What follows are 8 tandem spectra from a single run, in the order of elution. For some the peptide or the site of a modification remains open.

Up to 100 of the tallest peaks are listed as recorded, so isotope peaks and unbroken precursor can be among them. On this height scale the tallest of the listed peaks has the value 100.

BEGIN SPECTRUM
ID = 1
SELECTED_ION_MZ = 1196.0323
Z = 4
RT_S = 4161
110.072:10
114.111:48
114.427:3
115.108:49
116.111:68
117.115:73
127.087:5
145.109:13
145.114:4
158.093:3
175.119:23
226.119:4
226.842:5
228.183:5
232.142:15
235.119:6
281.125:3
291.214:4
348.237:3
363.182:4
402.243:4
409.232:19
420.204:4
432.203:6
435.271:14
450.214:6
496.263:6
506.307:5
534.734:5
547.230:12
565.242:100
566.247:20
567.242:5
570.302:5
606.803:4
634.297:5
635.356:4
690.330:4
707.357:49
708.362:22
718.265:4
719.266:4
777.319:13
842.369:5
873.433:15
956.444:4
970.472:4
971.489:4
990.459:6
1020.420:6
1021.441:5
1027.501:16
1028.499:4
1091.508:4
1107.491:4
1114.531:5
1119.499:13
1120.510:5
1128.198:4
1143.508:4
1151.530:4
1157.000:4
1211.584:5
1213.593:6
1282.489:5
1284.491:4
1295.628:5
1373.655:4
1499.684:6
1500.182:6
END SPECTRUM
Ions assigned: nothing assigned
Peptide call: no confident match

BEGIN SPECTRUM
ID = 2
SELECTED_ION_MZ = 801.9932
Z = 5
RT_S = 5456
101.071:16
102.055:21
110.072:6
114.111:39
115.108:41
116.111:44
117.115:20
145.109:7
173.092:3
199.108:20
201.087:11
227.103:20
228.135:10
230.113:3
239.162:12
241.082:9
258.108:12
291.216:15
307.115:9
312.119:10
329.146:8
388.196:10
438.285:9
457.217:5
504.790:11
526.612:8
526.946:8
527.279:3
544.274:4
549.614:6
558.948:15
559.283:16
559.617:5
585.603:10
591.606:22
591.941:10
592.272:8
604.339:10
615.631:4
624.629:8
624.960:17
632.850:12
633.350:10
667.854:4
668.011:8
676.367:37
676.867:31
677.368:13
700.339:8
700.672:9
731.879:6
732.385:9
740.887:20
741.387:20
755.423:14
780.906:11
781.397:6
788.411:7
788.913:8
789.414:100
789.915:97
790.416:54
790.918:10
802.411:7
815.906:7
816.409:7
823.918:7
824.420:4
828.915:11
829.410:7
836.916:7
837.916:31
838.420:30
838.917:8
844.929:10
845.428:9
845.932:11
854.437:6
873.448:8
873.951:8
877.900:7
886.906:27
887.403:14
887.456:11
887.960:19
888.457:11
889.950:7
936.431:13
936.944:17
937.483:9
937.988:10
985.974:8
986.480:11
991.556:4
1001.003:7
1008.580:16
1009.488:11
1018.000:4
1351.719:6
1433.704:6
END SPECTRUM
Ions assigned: nothing assigned
Peptide call: none found

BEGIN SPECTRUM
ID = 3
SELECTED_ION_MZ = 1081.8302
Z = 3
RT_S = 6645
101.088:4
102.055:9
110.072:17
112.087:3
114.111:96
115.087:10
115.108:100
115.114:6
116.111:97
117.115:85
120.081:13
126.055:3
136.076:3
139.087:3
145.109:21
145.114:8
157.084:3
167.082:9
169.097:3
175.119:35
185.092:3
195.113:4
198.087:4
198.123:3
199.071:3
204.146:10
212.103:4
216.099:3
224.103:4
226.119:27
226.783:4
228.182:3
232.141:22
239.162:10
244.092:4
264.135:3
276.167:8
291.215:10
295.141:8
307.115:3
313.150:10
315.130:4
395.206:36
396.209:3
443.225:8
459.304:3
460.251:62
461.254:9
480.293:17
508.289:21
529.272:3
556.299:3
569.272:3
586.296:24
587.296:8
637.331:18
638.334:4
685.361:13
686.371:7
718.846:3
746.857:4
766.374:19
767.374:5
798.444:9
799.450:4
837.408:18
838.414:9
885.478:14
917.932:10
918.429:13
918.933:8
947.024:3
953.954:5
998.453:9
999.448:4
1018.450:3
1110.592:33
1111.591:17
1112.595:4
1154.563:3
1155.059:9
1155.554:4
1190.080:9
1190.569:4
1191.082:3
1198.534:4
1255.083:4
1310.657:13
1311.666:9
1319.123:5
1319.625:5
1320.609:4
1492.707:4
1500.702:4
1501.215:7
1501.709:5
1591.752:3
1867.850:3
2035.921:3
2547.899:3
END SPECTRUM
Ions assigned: nothing assigned
Peptide call: unknown

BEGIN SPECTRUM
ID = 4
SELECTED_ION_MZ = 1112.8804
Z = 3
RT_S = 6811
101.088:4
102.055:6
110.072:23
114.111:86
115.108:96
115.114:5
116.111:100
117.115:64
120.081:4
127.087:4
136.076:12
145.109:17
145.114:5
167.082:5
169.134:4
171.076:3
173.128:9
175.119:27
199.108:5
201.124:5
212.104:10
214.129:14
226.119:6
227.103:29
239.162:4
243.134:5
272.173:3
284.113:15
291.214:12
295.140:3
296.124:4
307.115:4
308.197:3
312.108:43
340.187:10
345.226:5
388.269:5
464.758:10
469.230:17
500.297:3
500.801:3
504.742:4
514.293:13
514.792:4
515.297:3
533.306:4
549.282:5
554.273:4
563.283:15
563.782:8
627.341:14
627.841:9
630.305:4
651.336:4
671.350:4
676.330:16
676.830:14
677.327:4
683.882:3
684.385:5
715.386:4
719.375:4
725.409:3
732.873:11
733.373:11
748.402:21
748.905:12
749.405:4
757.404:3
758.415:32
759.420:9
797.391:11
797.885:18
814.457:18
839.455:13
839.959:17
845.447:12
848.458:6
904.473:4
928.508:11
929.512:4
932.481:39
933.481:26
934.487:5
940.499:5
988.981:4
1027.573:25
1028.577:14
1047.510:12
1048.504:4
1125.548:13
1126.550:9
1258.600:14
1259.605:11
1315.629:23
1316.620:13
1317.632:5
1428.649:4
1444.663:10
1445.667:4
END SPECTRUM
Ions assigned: nothing assigned
Peptide call: unidentified

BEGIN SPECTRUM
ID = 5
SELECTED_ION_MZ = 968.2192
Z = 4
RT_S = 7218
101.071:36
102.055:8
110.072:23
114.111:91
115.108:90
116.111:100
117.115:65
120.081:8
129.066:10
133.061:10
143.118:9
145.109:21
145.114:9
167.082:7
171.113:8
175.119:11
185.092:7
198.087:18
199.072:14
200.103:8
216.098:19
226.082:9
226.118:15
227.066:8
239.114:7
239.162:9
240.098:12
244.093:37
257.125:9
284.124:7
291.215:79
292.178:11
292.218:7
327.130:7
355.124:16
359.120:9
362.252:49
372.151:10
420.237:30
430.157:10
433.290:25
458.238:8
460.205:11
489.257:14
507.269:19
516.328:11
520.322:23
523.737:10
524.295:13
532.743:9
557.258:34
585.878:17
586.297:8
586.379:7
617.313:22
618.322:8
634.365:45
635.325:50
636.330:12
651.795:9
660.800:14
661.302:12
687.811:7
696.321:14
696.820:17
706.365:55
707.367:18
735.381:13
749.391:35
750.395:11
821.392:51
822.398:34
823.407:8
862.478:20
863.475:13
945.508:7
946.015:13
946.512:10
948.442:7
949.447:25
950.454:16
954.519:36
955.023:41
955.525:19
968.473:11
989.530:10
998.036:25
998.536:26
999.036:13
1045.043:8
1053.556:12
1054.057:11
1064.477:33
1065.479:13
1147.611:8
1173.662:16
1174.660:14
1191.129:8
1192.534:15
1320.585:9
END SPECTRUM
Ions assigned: nothing assigned
Peptide call: none found

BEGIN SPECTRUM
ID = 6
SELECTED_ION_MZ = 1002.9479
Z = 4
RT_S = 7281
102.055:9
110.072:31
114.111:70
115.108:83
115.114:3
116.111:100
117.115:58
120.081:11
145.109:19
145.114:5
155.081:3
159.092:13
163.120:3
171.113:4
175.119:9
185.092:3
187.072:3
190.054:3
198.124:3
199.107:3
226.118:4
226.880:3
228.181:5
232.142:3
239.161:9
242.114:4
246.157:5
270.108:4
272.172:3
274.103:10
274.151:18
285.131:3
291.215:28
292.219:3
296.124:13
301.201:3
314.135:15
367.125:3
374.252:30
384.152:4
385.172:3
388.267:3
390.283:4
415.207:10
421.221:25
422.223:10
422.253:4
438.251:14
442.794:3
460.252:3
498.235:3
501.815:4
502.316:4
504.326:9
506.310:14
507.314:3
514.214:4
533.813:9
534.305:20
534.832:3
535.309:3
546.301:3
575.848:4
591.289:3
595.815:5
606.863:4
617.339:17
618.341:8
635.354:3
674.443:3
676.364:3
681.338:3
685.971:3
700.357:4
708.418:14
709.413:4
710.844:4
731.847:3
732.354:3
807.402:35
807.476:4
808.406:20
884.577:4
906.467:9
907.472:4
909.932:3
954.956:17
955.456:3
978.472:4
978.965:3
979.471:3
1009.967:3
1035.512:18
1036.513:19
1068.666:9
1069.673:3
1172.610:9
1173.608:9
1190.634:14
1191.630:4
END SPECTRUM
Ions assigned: 291.215 y1+ | 388.267 y2+ | 502.316 y3+ | 1036.513 y16++ | 807.402 b5+ | 906.467 b6+ | 591.289 b8++ | 1035.512 b7-H2O+ | 232.142 a1+ | 978.472 prec-H3PO4++++ | 546.301 internal-FEIR | 102.055 E immonium | 120.081 F immonium | 145.109 tag ion | 114.111 reporter | 115.108 reporter | 115.114 reporter | 116.111 reporter | 117.115 reporter | 292.219 y1+ isotope | 808.406 b5+ isotope | 907.472 b6+ isotope
Peptide call: [iTRAQ4plex]-DLYRDVM[Oxidation]QENY[Phospho]GNVVS[Phospho]LDFEIRSENEANPK[iTRAQ4plex] (prob. 0.15); else [iTRAQ4plex]-DLYRDVM[Oxidation]QENYGNVVS[Phospho]LDFEIRS[Phospho]ENEANPK[iTRAQ4plex] (prob. 0.10); else [iTRAQ4plex]-DLYRDVM[Oxidation]QENY[Phospho]GNVVSLDFEIRS[Phospho]ENEANPK[iTRAQ4plex] (prob. 0.05); else none of these (prob. 0.70)
The fragments leave the site open.

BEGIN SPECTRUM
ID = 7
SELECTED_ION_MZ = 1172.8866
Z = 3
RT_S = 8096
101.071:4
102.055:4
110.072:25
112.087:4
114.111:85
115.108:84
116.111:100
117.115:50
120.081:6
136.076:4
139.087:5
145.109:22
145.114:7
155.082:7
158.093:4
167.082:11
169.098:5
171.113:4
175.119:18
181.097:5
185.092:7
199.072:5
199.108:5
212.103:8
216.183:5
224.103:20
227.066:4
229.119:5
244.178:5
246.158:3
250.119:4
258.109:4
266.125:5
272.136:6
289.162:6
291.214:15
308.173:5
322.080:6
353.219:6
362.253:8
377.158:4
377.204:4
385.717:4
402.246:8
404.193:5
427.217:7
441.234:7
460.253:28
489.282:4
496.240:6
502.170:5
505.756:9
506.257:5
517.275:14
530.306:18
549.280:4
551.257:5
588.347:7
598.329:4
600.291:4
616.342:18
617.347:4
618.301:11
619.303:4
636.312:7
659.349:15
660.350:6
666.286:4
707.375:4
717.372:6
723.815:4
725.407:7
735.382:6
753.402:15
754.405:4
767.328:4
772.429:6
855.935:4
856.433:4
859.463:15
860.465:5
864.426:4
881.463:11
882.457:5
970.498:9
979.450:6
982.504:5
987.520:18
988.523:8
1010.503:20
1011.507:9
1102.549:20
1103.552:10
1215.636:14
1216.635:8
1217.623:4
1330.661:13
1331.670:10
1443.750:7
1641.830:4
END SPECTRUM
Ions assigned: nothing assigned
Peptide call: not identified

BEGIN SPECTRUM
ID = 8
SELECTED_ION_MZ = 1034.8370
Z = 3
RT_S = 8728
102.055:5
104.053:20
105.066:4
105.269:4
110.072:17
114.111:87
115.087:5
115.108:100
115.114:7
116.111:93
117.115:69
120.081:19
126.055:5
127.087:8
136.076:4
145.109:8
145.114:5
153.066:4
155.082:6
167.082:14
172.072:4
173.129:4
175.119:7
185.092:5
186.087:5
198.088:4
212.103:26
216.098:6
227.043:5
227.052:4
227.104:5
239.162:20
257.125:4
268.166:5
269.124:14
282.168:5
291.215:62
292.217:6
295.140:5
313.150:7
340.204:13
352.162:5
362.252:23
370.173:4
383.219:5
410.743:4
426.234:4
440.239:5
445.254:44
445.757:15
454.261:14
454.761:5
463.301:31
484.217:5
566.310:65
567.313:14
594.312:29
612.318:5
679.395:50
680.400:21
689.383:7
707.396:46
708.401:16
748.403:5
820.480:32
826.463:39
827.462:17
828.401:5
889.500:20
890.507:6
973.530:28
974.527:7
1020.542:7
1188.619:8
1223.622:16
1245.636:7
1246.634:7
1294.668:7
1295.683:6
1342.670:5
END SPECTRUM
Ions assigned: nothing assigned
Peptide call: unidentified

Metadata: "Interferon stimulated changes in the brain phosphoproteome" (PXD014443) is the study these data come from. Derived from Mus musculus. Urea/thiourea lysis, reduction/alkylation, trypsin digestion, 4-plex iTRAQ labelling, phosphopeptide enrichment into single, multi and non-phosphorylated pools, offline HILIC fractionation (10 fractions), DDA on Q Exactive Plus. Sample details: material: primary astrocytes; extract: singly phosphorylated peptides; fraction: 2. Digestion of the proteins employed trypsin.